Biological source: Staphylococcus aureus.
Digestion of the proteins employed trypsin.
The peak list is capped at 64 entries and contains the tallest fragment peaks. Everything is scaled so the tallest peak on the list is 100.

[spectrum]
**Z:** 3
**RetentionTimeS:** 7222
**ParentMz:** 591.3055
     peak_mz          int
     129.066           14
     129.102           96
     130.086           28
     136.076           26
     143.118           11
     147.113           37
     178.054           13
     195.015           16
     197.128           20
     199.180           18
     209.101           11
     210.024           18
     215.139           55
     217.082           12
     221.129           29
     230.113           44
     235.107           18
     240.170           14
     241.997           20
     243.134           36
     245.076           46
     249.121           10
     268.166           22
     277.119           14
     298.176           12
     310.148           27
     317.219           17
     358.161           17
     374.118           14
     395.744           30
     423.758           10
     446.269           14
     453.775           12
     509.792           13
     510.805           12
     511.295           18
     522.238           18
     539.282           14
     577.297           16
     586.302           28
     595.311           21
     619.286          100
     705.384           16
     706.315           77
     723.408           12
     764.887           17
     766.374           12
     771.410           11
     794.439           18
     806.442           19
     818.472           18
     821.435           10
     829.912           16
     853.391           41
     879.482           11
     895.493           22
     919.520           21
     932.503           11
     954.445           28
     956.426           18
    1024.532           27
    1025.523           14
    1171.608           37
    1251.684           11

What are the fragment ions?
y5 619.286
y1-H2O 129.102
y6 706.315
y7 853.391
y1 147.113
y8 954.445
y1-NH3 130.086
y5++ 310.148
immonium Y 136.076
b8 919.520
b7 818.472
y4 522.238
b6 705.384
y14++ 829.912

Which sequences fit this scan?
#1 LKKDYGLTFSPC(cam)NTK - 99%
Probable second peptide in the scan: IEDELFETAKYDGIK (3+), giving b2 243.134, y3 317.219, b3 358.161, y5 595.311, y7 794.439, y8 895.493, y9 1024.532